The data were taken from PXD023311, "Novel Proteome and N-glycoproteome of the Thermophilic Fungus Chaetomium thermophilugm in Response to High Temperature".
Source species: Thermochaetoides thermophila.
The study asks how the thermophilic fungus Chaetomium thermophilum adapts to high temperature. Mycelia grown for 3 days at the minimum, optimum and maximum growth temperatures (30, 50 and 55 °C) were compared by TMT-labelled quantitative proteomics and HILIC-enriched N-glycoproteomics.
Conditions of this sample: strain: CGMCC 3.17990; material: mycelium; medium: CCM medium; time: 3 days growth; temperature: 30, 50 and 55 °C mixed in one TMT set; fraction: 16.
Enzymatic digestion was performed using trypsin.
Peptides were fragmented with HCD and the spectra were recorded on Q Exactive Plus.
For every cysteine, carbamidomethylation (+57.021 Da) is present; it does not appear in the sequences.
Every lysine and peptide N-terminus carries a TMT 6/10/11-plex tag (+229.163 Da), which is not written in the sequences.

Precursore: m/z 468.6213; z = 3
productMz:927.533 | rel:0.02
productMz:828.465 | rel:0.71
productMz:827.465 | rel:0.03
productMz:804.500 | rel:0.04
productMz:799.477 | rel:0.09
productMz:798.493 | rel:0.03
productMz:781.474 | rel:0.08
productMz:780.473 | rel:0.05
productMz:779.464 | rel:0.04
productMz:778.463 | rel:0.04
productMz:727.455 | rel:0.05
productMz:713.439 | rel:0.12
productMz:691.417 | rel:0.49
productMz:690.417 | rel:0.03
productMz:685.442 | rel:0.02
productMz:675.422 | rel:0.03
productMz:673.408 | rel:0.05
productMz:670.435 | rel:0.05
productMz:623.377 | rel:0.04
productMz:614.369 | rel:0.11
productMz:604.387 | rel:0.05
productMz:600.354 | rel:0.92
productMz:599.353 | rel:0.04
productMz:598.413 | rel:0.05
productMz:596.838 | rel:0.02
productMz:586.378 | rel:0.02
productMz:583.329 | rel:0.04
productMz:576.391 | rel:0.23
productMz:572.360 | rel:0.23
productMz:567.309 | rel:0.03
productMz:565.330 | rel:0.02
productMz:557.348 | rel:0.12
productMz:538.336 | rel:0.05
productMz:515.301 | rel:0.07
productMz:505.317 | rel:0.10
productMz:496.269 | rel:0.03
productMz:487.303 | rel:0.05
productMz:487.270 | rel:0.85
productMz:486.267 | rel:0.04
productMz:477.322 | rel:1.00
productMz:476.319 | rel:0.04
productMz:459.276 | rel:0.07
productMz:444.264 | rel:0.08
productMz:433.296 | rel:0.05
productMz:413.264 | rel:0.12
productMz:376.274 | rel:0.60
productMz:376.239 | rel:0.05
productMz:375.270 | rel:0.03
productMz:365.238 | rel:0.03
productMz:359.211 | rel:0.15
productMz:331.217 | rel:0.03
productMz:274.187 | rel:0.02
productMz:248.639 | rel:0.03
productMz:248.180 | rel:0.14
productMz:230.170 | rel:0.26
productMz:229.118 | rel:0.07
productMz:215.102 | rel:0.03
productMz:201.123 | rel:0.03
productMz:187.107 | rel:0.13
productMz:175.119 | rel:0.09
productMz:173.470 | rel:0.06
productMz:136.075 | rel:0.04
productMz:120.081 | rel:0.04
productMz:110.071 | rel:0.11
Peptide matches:
1. EQLLDVTK 99%
Modifications: only the fixed ones
Elemental formula: C57[13C]8H112N12[15N]2O19
Monoisotopic mass: 1402.8437 Da
Matched intensity: 73%
Cleavages seen: 7 of 7
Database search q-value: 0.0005
From protein: Presequence protease, mitochondrial (CTHT_0066280, G0SGG8)
Order not fixed by the main ion series: none
Fragment matches: y1 376.274, y2 477.322, y3 576.391, y4 691.417, y5 804.500, b1 359.211, b2 487.270, b3 600.354, b4 713.439, b5 828.465, b6 927.533, y4-H2O 673.408, b3-NH3 583.329, a1 331.217, a2 459.276, a3 572.360, a4 685.442, DV-CO internal 187.107, VT internal 201.123, DV internal 215.102, LD internal 229.118, whole tag 230.170
Likely also present: EGVVLAVEK [z=3] - y2 505.317, b3 515.301, y3 604.387, b4 614.369, y4 675.422, b5 727.455, b6 798.493